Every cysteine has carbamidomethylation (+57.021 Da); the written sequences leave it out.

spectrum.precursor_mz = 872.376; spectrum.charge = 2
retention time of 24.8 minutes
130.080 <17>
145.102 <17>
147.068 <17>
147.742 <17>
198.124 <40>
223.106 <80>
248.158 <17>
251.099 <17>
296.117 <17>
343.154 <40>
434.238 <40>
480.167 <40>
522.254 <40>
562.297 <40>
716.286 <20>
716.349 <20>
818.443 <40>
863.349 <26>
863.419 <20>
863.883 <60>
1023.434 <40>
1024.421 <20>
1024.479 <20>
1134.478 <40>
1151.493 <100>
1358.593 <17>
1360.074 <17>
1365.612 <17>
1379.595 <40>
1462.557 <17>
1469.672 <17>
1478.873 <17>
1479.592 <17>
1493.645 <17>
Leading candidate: SYNDIQDCWQWTK (prob. 99%)
Mods: only the fixed ones; Monoisotopic mass: 1742.7359 Da; Share of listed intensity explained: 46%; Backbone bonds with an ion: 8 of 12; Measured neutral mass: 1742.737 Da; Order not fixed by the main ion series: S1-Y2, D7-W9, T12-K13
Interpreted peaks:
223.106: a2+
248.158: y2+
251.099: b2+
434.238: y3+
480.167: b4+
562.297: y4+
1023.434: y7+
1134.478: y8-NH3+
1151.493: y8+
1379.595: y10+
1493.645: y11+

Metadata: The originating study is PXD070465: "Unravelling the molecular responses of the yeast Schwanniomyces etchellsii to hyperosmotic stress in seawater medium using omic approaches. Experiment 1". Conditions of this sample: organism: Schwanniomyces etchellsii; strain: CECT 11406; material: yeast cells. The digesting enzyme was trypsin. Instrument: TripleTOF 6600+.